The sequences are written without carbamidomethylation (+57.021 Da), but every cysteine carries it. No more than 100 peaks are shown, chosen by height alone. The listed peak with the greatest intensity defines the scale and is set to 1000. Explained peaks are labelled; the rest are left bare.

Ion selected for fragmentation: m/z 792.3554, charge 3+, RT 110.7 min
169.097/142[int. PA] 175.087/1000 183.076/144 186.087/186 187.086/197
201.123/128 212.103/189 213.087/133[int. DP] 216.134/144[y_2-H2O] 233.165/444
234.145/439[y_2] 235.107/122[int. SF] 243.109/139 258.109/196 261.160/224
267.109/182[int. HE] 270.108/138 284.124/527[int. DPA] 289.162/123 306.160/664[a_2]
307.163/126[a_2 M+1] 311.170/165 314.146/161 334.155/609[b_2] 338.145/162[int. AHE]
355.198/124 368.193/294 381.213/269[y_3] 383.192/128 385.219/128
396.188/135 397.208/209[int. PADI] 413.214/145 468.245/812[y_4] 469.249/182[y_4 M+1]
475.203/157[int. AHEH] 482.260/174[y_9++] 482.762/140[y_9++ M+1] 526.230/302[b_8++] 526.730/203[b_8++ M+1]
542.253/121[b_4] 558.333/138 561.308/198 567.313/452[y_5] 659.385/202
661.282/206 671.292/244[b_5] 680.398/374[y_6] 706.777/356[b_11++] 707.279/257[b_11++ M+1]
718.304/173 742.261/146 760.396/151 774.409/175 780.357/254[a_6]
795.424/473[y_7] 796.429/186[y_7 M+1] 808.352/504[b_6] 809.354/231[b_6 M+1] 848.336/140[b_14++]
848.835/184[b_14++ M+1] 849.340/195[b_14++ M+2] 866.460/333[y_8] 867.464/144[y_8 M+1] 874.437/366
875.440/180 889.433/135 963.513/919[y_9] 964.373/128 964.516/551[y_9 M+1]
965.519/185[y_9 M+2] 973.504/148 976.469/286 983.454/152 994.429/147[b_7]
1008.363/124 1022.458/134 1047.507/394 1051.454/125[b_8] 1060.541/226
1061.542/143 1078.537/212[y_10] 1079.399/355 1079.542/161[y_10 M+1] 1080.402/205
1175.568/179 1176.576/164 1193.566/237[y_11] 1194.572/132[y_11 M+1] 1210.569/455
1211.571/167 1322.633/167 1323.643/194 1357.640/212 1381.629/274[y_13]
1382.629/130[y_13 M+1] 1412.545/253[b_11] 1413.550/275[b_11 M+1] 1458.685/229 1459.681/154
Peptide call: FWAHEHWGMDDPADIVSFSK
Posterior probability: 99%
PTMs: none; Molecular formula: C110H147N27O31S; Monoisotopic mass: 2374.0477 Da; Precursor error: -1.4 ppm; Source protein: 4-aminobutyrate aminotransferase, mitochondrial (abat, A0A8C4DWV3); Stretches of unproven order: F1-W2, A3-H4, S19-K20

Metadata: The sample under study is from Dicentrarchus labrax. The sample: material: liver; time: 85 days of feeding. Proteins were proteolysed with trypsin. MS/MS acquired on Q Exactive.